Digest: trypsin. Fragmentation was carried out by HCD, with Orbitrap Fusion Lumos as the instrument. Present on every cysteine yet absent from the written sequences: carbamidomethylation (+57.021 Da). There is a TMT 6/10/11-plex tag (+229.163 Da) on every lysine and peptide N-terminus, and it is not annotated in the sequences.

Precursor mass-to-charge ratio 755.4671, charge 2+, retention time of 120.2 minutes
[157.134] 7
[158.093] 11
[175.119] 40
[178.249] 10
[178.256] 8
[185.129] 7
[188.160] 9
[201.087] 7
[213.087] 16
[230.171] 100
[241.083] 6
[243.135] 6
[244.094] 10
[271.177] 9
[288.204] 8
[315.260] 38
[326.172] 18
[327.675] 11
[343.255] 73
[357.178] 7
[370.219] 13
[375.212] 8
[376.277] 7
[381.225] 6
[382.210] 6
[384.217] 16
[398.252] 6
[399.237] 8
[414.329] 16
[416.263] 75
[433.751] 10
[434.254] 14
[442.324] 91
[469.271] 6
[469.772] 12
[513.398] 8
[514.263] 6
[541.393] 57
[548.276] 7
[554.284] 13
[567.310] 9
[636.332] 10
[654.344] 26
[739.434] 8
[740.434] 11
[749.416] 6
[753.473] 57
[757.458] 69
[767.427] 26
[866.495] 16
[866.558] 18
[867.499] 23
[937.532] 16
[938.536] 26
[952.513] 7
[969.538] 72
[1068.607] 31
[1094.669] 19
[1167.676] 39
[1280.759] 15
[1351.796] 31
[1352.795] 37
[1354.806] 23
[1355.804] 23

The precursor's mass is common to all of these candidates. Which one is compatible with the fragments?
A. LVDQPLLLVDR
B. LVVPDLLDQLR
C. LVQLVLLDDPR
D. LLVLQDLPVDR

Result: B, LVVPDLLDQLR.

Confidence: 99%
Peak identities: 158.093: y1-NH3 | 175.119: y1 | 213.087: PD internal | 230.171: intact tag | 244.094: DQ internal | 271.177: y2-NH3 | 288.204: y2 | 315.260: a1 | 326.172: PDL internal | 343.255: b1 | 357.178: LDQ internal | 398.252: y3-H2O | 399.237: y3-NH3 | 414.329: a2 | 416.263: y3 | 442.324: b2 | 513.398: a3 | 514.263: y4-NH3 | 541.393: b3 | 554.284: PDLLD internal | 740.434: y6-NH3 | 753.473: b5 | 757.458: y6 | 866.558: b6 | 952.513: y8-NH3 | 969.538: y8 | 1068.607: y9 | 1094.669: b8 | 1167.676: y10